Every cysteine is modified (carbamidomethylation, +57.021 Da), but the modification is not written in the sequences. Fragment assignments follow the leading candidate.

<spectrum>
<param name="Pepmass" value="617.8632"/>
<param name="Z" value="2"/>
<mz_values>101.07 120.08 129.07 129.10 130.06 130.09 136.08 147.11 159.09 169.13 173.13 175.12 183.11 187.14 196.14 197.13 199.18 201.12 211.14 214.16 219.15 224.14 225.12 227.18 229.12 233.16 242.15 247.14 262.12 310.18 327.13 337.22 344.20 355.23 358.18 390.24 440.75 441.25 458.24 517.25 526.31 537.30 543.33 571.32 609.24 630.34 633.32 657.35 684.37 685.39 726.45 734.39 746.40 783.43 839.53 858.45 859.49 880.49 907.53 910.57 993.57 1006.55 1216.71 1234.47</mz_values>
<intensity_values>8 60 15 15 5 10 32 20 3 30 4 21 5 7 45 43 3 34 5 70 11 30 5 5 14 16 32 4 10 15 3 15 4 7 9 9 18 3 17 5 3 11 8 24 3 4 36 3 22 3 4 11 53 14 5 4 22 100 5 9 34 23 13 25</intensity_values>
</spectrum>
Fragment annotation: {"147.11": "y(1)", "310.18": "y(2)", "537.30": "y(4)", "684.37": "y(5)", "783.43": "y(6)", "880.49": "y(7)", "440.75": "y(7) 2+", "993.57": "y(8)", "242.15": "b(2)", "355.23": "b(3)", "129.10": "y(1)-H2O", "130.09": "y(1)-NH3", "224.14": "b(2)-H2O", "225.12": "b(2)-NH3", "337.22": "b(3)-H2O", "907.53": "b(8)-H2O", "101.07": "a(1)", "214.16": "a(2)", "169.13": "int(PV-CO)", "197.13": "int(PV)", "199.18": "int(IL-CO)", "211.14": "int(LP)", "219.15": "int(VF-CO)", "227.18": "int(IL)", "247.14": "int(VF)", "262.12": "int(FN)", "344.20": "int(PVF)", "458.24": "int(PVFN)", "571.32": "int(PVFNL)", "734.39": "int(PVFNLY)", "120.08": "immonium F", "136.08": "immonium Y"}
Proposed sequence: QILPVFNLYK [very high, 99%]
Chemical formula: C61H95N13O14
Error: -0.2 ppm
Share of listed intensity explained: 62%
Backbone bonds with an ion: 7 of 9
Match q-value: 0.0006
Protein match: Uncharacterized protein (Tb09.211.1470, Q38E08)

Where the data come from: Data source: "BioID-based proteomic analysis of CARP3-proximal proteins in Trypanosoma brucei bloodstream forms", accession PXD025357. Sample from Trypanosoma brucei. Experimental condition: material: cells; time: bloodstream form. The protein sample was treated with trypsin for digestion. The instrument used was Q Exactive. Note that fragments of known charge are reported as if singly charged.